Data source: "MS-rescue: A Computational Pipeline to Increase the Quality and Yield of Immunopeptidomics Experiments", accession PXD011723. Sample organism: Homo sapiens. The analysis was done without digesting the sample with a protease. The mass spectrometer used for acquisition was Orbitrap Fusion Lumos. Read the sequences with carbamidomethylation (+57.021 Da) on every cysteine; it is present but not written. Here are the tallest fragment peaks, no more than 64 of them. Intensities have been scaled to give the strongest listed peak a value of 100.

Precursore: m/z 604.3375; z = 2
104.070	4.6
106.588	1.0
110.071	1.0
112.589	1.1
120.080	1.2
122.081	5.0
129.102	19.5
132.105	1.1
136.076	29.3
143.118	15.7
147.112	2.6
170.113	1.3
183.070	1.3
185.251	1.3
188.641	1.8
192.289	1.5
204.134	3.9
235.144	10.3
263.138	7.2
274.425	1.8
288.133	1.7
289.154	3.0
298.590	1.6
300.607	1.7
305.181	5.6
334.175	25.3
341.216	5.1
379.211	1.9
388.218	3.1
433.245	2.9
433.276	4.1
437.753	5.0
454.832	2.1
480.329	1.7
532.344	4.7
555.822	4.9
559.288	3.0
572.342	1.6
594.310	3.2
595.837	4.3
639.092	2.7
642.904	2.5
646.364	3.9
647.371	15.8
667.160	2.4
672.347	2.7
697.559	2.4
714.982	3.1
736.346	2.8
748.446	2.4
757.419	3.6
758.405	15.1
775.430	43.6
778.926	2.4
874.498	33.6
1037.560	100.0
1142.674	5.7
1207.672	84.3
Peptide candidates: {"GIYVQDVKTGK": "high, 99%"}
Formula: C54H90N14O17
Calculated mass: 1206.6608 Da
Error: -0.3 ppm
Matched intensity: 83%
Source protein: Major vault protein (MVP, Q14764)
Measured neutral mass: 1206.660 Da
Stretches of unproven order: G1-I2
Peak annotations: 1037.560 y9, 1207.672 precursor, 775.430 y7, 874.498 y8, 136.076 Imm-Y, 334.175 b3, 129.102 y1-H2O, 647.371 y6, 143.118 a2, 758.405 y7-NH3, 235.144 internal-YV-CO, 263.138 internal-YV, 305.181 y3, 437.753 y8(2+), 532.344 y5, 433.276 y4, 204.134 y2, 757.419 y7-H2O, 388.218 y7(2+), 433.245 b4, 147.112 y1, 379.211 y7-H2O(2+)